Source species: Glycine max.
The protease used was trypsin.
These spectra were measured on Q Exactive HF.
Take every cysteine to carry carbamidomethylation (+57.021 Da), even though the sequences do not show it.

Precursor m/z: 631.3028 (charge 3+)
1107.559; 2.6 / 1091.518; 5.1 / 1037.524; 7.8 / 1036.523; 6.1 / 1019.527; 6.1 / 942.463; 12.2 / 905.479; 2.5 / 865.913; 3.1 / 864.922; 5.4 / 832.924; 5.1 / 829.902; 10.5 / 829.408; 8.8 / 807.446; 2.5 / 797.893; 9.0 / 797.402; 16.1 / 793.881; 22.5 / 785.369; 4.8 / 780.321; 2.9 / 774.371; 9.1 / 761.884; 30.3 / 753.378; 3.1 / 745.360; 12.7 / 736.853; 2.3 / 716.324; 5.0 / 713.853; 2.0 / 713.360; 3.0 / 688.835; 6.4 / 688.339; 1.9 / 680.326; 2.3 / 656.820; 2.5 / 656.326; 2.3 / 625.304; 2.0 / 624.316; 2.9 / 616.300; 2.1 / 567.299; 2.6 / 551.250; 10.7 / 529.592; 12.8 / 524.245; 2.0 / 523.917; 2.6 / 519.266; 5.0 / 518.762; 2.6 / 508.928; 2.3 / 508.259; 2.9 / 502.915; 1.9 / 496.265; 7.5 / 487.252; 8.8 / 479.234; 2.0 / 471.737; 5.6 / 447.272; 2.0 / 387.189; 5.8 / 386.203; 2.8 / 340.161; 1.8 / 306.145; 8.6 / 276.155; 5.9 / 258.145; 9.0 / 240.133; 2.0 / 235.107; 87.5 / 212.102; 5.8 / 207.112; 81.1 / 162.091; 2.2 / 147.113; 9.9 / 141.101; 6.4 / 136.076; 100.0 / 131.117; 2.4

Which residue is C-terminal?
The residue is lysine (K).

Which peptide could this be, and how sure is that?
YAAPNQRPTINDM[Oxidation]QEK
Chance of being right: 0.99
Close rivals: none found

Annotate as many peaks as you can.
136.076	Imm-Y
147.113	y1
207.112	a2
212.102	internal PN
235.107	b2
240.133	internal AAP
258.145	y2-H2O
276.155	y2
306.145	b3
340.161	internal PNQ
386.203	y3-H2O
387.189	y3-NH3
487.252	y4-CH4SO
496.265	internal PNQR
529.592	y13+++
551.250	y4
624.316	y10++
625.304	p-H2O+++
688.339	y11++
713.360	y12-CH4SO++
716.324	y6-CH4SO
736.853	y12-NH3++
745.360	y12++
761.884	y13-CH4SO++
780.321	y6
785.369	y13-NH3++
793.881	y13++
797.402	y14-CH4SO++
829.408	y14++
829.902	y14++ M+1
832.924	y15-CH4SO++
864.922	y15++
1091.518	y9